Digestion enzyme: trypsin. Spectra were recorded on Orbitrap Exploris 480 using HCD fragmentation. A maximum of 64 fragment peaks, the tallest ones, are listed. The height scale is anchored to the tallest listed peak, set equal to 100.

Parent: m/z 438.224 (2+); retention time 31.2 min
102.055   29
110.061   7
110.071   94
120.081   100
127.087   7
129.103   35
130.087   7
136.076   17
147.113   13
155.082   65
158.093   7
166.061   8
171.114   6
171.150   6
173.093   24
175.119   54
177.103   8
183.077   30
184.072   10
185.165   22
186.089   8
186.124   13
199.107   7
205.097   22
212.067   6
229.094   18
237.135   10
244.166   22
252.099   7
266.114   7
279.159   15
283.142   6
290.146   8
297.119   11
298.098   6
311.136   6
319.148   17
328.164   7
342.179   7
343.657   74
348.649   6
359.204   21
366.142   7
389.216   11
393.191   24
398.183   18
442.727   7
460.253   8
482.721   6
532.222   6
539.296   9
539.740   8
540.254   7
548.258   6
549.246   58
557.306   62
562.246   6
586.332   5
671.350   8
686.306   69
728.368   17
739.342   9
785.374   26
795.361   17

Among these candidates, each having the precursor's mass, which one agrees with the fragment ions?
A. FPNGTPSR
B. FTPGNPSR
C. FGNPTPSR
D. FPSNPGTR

C, namely FGNPTPSR.

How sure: secure, 99%
Peak identities: 175.119 is y1+; 359.204 is y3+; 460.253 is y4+; 557.306 is y5+; 279.159 is y5++; 671.350 is y6+; 728.368 is y7+; 205.097 is b2+; 158.093 is y1-NH3+; 342.179 is y3-NH3+; 539.296 is y5-H2O+; 398.183 is b4-H2O+; 177.103 is a2+; 120.081 is imm F